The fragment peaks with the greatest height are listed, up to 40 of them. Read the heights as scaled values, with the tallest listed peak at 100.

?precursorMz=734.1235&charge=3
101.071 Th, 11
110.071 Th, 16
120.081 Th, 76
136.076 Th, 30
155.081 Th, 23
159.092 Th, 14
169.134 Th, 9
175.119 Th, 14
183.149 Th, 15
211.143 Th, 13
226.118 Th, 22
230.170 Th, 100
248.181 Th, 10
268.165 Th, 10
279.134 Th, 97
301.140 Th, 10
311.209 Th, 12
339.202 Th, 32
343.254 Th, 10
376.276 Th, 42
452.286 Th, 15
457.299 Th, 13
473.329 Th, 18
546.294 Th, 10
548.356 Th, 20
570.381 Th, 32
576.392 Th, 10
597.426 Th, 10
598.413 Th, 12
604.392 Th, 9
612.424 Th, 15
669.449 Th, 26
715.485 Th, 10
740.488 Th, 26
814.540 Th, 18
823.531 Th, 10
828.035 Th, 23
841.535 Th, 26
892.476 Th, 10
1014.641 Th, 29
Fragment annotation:
* 279.134 = y2
* 546.294 = y5
* 343.254 = b1
* 457.299 = b2
* 570.381 = b3
* 669.449 = b4
* 740.488 = b5
* 841.535 = b6
* 828.035 = b11++
* 823.531 = b6-H2O
* 155.081 = int PG
* 183.149 = int PL-CO
* 211.143 = int PL
* 268.165 = int PGI
* 814.540 = int PLFVK(tmt)
* 120.081 = Imm-F
* 136.076 = Imm-Y
* 230.170 = intact tag
Top hit: (tmt)-LNLVATPLFVK(tmt)PGIPY
Confidence: 0.99
Runners-up: nothing close
Share of listed intensity explained: 62%
From protein: Complement component 5 (C5, A0A0F6QMJ3)
Species: Bos taurus
Order not shown by the fragments: P7-K11, P12-I14, P15-Y16

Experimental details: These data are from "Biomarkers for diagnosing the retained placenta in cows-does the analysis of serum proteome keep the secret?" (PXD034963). Sample origin: Bos taurus. Experimental condition: material: serum; time: 12-24 h after calving; mixed groups: retained placenta and physiologic puerperium samples plus pooled internal standard. The protein sample was treated with trypsin for digestion. Acquisition instrument: Q Exactive.